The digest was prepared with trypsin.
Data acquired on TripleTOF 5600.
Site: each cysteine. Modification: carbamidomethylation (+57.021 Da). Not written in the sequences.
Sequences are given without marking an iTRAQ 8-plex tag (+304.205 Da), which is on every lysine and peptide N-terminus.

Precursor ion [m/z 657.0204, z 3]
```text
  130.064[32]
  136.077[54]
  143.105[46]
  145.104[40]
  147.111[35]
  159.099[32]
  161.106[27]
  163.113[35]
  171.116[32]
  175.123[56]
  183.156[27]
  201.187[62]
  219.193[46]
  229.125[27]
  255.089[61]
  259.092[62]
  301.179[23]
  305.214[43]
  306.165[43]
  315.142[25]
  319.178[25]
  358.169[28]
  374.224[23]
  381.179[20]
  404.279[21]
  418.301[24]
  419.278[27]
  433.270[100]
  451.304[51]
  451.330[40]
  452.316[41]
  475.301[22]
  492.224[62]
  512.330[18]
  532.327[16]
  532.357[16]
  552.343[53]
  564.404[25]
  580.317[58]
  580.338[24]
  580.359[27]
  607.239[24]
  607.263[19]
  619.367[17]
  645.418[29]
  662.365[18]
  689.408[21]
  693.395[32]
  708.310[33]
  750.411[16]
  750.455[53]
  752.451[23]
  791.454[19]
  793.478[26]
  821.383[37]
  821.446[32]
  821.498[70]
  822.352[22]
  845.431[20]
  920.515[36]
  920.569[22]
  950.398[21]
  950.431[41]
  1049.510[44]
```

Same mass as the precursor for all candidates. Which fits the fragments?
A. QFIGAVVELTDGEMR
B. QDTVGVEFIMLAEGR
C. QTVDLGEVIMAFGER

QFIGAVVELTDGEMR, candidate A. In terms of matched b and y ions, the counts are 11 for A, 1 for B and 1 for C.

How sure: very likely
Identified fragments: 433.27 [b(1)], 821.50 [b(5)], 492.22 [y(4)], 175.12 [y(1)], 750.46 [b(4)], 552.34 [a(2)], 1049.51 [y(9)], 306.17 [y(2)], 305.21 [cleaved tag], 950.43 [y(8)], 821.38 [y(7)], 708.31 [y(6)], 580.34 [b(2)], 607.24 [y(5)], 920.57 [b(6)]